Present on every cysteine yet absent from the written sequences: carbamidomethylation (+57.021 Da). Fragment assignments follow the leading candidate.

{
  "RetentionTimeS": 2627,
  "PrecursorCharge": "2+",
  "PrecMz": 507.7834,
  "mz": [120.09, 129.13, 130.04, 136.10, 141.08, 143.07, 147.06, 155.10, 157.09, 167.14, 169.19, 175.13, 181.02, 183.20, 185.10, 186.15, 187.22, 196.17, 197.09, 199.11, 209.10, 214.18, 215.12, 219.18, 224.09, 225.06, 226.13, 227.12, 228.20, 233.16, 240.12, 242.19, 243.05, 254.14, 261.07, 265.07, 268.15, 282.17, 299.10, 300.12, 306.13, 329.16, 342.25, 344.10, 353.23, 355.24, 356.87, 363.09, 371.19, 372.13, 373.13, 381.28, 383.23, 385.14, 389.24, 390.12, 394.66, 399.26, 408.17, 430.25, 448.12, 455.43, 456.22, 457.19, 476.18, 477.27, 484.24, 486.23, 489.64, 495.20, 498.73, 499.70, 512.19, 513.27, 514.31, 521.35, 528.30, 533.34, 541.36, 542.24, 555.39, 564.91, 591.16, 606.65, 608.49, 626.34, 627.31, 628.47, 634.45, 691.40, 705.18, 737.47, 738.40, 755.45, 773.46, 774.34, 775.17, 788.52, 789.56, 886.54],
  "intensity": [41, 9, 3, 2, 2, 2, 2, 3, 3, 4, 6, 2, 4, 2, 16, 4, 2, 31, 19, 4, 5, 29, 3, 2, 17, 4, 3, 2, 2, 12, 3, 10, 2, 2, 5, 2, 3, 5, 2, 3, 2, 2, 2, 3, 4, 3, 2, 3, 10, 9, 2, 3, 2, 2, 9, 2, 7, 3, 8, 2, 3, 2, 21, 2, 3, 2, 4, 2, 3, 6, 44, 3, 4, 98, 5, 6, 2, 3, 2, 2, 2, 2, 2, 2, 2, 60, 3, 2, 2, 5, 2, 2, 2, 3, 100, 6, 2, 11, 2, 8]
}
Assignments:
y(1) +R(+10) 185.10
y(2) +D 300.12
y(3) +V 399.26
y(4) +G 456.22
y(5) +G 513.27
y(6) +L 626.34
y(7) +F 773.46
y(8) +L 886.54
b(2) +QL 242.19
b(3) +F 389.24
y(1)-H2O 167.14
y(2)-H2O 282.17
y(3)-H2O 381.28
y(7)-H2O 755.45
b(2)-H2O 224.09
b(3)-H2O 371.19
b(4)-H2O 484.24
b(5)-NH3 542.24
a(2) 214.18
prec-H2O 2+ 498.73
immonium F 120.09
b(3) iso1 390.12
y(4) iso1 457.19
y(5) iso1 514.31
y(6) iso1 627.31
y(7) iso1 774.34
First choice: QLFLGGVDR(+10) [near certain]
Modified residues: a heavy SILAC label on R9
Formula: C39[13C]6H73N9[15N]4O13
Precursor error: -1.1 ppm
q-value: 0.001
Species: Homo sapiens
Measured neutral mass: 1013.552 Da
Residues whose order the peaks leave open: none

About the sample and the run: Taxonomy: Homo sapiens. The sample was digested using trypsin. For these measurements the instrument was Orbitrap Ascend and fragmentation was done by HCD. Low-resolution MS/MS; allow 0.5 m/z on fragment masses.